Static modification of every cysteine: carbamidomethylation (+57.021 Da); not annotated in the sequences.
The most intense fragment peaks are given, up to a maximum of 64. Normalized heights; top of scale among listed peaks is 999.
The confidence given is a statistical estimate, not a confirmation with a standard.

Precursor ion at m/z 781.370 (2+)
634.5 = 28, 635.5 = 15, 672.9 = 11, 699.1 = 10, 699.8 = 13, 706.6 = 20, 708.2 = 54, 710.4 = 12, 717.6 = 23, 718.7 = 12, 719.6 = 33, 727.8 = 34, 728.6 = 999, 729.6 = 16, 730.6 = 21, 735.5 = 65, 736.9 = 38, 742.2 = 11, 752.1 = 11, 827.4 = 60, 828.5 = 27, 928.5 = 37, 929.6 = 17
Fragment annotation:
| m/z | ion |
|---|---|
| 827.4 | y7 |
| 928.5 | y8 |
| 634.5 | b6 |
| 735.5 | b7 |
| 717.6 | b7-H2O |
| 635.5 | b6 M+1 |
| 718.7 | b7-H2O M+1 |
| 828.5 | y7 M+1 |
| 929.6 | y8 M+1 |
Best candidate: HIQAALTPTSCYAE [0.90]
Monoisotopic mass: 1560.7242 Da
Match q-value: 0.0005
Protein match: Joining chain of multimeric IgA and IgM (JCHAIN, E1BY93)
Protein positions: 145-158
Precursor neutral mass: 1560.725 Da
Residues whose order the peaks leave open: H1-L6, P8-E14

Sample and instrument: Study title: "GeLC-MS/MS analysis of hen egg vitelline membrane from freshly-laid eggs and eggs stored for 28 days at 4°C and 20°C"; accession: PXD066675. Sample organism: Gallus gallus. Sample conditions: strain: Lohmann Tradition laying hens; material: egg vitelline membrane; time: 28 days storage; treatment: storage at 4 °C. Protease: trypsin. Source instrument: LTQ Orbitrap Velos. Fragment m/z values are accurate only to about 0.5.